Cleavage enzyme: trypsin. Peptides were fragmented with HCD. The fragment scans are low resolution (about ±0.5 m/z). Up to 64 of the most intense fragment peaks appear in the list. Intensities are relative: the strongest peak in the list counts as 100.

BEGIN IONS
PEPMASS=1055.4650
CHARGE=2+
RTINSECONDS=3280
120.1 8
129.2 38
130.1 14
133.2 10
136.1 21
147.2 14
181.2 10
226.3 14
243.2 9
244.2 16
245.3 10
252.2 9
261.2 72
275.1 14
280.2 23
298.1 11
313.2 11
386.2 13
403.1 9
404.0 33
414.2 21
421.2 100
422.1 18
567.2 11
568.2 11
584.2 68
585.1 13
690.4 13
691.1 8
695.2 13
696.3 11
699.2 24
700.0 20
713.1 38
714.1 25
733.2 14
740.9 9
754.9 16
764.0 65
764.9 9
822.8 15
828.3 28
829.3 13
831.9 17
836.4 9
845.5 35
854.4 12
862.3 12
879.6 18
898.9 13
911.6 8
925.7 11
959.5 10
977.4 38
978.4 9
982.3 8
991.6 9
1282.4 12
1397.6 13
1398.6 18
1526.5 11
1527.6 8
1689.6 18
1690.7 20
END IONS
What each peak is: 147.2 (y1), 261.2 (y2), 421.2 (y3), 584.2 (y4), 713.1 (y5), 828.3 (y6), 414.2 (b3), 862.3 (b6), 977.4 (b7), 568.2 (b9^2), 1397.6 (b11), 1526.5 (b12), 764.0 (b12^2), 1689.6 (b13), 845.5 (b13^2), 982.3 (b15^2), 129.2 (y1-H2O), 243.2 (y2-H2O), 244.2 (y2-NH3), 403.1 (y3-H2O), 404.0 (y3-NH3), 695.2 (y5-H2O), 298.1 (b2-NH3), 959.5 (b7-H2O), 386.2 (a3), 567.2 (y4-NH3 or y9^2), 120.1 (immonium F), 136.1 (immonium Y), 422.1 (y3 iso1), 585.1 (y4 iso1), 829.3 (y6 iso1), 978.4 (b7 iso1), 1527.6 (b12 iso1), 1690.7 (b13 iso1)
Proposed peptide: [Carbamidomethyl]-EKVYREDSAFDEYC[Carbamidomethyl]NK (tentative, 60%) or EK[Carbamidomethyl]VYREDSAFDEYC[Carbamidomethyl]NK (doubtful, 15%)